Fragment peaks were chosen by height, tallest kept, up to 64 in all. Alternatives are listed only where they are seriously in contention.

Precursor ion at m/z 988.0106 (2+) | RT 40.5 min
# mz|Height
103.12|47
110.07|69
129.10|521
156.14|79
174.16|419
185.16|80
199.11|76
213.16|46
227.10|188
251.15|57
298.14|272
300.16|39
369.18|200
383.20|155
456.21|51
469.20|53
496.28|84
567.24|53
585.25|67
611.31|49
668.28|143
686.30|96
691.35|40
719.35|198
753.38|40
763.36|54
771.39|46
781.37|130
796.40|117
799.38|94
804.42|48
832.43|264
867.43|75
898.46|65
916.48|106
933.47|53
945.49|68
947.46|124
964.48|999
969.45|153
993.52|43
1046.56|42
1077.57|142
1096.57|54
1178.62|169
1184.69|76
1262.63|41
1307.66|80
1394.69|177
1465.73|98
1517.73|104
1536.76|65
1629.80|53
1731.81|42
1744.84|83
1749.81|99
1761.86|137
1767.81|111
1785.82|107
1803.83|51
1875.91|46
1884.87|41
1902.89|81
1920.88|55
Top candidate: VLPEAASETLPAGQDIHIN (firm)
Modified residues: none; Mass error: +0.4 ppm; Bonds covered: 12 of 18; Observed mass: 1974.007 Da; Cleavage: one end was not made by the enzyme; Order not fixed by the main ion series: V1-L2, P3-E4, G13-Q14, D15-I16, H17-N19
Fragment ions:
110.07 → immonium H
185.16 → a2
213.16 → b2
298.14 → internal PEA
369.18 → internal PEAA
383.20 → y3
456.21 → internal PEAAS
469.20 → internal PAGQD
585.25 → internal PEAASE
611.31 → y5
796.40 → y7
867.43 → y8
898.46 → b9
947.46 → y9-NH3
964.48 → y9
993.52 → b10-H2O
1077.57 → y10
1178.62 → y11
1307.66 → y12
1394.69 → y13
1465.73 → y14
1536.76 → y15
1744.84 → y17-H2O

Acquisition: Enzyme: trypsin.